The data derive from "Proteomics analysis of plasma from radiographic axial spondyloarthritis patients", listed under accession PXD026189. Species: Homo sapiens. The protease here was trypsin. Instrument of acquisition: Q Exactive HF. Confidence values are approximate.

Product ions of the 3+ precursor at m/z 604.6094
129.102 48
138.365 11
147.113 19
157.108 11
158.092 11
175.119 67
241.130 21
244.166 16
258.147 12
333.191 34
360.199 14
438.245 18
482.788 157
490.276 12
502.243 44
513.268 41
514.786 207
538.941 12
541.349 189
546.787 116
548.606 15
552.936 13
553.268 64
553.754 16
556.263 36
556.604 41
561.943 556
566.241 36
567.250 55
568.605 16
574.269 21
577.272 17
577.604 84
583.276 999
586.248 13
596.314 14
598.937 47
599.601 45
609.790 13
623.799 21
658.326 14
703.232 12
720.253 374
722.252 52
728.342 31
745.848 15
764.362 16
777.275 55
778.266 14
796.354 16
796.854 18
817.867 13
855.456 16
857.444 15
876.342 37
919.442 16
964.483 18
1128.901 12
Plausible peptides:
- RC[Carbamidomethyl]C[Carbamidomethyl]QDGVTRLPM[Oxidation]M[Oxidation]R	0.99
Theoretical neutral mass: 1810.8059 Da
Precursor error: +0.3 ppm
Share of listed intensity explained: 53%
Measured neutral mass: 1810.806 Da
Annotation:
mz,ion
583.276,precursor-CH4SO^3
720.253,b5
514.786,y9-CH4SO^2
546.787,y9^2
175.119,y1
777.275,b6
567.250,b9^2
598.937,precursor-NH3^3
502.243,y4-CH4SO
876.342,b7
566.241,y4
919.442,y7-NH3
703.232,b5-NH3
258.147,internal GVT
157.108,y1-H2O
158.092,y1-NH3